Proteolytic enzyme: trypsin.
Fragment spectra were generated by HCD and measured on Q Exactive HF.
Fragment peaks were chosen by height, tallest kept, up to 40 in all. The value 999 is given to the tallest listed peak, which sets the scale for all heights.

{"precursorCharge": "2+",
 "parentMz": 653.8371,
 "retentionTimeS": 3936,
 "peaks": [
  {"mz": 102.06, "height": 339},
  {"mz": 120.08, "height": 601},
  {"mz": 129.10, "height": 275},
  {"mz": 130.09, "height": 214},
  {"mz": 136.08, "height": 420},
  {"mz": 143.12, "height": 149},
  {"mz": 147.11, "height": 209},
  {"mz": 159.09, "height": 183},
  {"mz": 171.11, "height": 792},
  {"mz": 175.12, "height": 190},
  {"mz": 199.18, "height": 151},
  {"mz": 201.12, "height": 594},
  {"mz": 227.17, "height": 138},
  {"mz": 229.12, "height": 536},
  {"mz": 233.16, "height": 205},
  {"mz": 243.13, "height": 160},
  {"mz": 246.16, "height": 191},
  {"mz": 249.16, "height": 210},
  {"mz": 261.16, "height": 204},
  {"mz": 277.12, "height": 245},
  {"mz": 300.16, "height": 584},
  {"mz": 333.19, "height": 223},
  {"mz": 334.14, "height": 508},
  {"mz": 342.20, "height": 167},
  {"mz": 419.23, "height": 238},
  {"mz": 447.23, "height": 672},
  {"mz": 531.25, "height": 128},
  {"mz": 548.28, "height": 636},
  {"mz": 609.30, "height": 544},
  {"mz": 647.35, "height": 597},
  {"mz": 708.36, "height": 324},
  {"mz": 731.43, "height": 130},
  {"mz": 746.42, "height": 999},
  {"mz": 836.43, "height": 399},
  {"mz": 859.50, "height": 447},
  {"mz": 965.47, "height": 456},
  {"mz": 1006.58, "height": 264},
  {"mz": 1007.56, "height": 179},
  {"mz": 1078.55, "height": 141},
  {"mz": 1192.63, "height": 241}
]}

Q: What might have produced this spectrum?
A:
#1 DLLEQVSFEAR - confident

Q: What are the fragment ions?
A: 102.06 [immonium E], 120.08 [immonium F], 175.12 [y1], 201.12 [a2], 229.12 [b2], 246.16 [y2], 342.20 [b3], 609.30 [y5], 708.36 [y6], 836.43 [y7], 965.47 [y8], 1078.55 [y9]
Likely co-fragmented peptide: IGEFIVVTNWK, 2+, precursor 653.37. Ions: 147.11 [y1], 171.11 [b2], 300.16 [b3], 333.19 [y2], 548.28 [y4], 647.35 [y5], 746.42 [y6], 859.50 [y7], 1006.58 [y8], 1192.63 [y10]